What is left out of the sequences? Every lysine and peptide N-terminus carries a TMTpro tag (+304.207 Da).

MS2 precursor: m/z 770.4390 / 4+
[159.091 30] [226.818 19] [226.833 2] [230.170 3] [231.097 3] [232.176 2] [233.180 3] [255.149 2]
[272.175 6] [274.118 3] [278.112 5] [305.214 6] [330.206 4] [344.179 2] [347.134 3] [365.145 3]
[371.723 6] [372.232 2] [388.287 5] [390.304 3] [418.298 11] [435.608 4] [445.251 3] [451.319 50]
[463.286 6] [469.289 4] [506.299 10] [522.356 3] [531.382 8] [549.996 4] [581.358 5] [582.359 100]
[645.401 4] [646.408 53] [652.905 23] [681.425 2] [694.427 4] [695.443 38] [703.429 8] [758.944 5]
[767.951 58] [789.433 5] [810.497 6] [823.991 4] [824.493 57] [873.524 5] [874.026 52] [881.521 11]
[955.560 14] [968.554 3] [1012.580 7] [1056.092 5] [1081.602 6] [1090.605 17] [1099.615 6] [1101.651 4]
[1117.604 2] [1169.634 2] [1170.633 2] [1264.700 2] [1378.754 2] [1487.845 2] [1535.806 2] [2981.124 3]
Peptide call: ILDPEKTEIVYNSSWIMK
Match probability: 99%
Alternatives: none close
Mods: only the fixed ones | Chemical formula: C123[13C]21H231N25[15N]6O39S | Calculated monoisotopic mass: 3077.7293 Da | Mass error: -0.8 ppm | Share of listed intensity explained: 81% | Bonds covered: 15 of 17 | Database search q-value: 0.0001 | From protein: Tyrosine--tRNA ligase (tyrS, Q6MNQ2) | Residues: 115-132 | Protein's organism: Bdellovibrio bacteriovorus | Observed mass: 3077.727 Da | Residues the ladder does not order: P4-K6
Identified fragments: 451.319 is y1, 582.359 is y2, 695.443 is y3, 881.521 is y4, 968.554 is y5, 1169.634 is y7, 418.298 is b1, 531.382 is b2, 646.408 is b3, 652.905 is b6(2+), 703.429 is b7(2+), 767.951 is b8(2+), 824.493 is b9(2+), 874.026 is b10(2+), 955.560 is b11(2+), 1012.580 is b12(2+), 1056.092 is b13(2+), 1099.615 is b14(2+), 694.427 is b7-18(2+), 758.944 is b8-18(2+), 1090.605 is b14-18(2+), 390.304 is a1, 231.097 is int. TE, 274.118 is int. SW, 278.112 is int. YN, 344.179 is int. TEI, 347.134 is int. YNS-18, 365.145 is int. YNS, 159.091 is W immonium, 305.214 is whole tag, 1170.633 is y7 M+1

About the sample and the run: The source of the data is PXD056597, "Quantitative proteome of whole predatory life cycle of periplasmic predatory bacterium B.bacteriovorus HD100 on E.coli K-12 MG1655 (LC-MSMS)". Material from Bdellovibrio bacteriovorus HD100 was analysed. Sample conditions: strain: HD100 and K-12 MG1655; material: cell pellet; genotype: wild type; medium: Ca/HEPES buffer. Digestion enzyme: trypsin. Acquired on Orbitrap Fusion Lumos.